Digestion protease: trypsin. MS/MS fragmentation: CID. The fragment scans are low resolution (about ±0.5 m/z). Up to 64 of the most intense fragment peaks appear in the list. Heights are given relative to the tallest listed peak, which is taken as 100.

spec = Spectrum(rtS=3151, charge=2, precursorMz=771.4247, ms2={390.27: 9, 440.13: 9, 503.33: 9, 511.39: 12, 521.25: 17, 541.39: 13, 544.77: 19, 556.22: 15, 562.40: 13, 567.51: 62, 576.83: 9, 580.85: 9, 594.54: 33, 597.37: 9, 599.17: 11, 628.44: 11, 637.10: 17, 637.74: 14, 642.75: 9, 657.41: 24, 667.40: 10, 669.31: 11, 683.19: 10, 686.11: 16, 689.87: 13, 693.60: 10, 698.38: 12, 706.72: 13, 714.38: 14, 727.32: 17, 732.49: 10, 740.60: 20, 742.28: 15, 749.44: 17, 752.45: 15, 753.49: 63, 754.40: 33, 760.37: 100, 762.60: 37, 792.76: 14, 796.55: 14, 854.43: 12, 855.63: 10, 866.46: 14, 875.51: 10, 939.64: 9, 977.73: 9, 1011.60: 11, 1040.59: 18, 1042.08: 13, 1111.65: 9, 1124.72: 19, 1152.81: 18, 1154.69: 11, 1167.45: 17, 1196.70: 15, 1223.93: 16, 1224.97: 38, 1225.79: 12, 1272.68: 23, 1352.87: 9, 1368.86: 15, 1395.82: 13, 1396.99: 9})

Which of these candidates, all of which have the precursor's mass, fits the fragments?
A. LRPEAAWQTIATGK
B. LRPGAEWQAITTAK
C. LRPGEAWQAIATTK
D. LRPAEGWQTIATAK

LRPAEGWQTIATAK, choice D.

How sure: 0.98
Annotated peaks: 390.27: y4, 503.33: y5, 567.51: b5, 637.10: y12(2+), 732.49: y7, 762.60: parent-H2O(2+), 1152.81: b10, 1223.93: b11, 1272.68: y12, 1395.82: b13, 1396.99: b13 iso1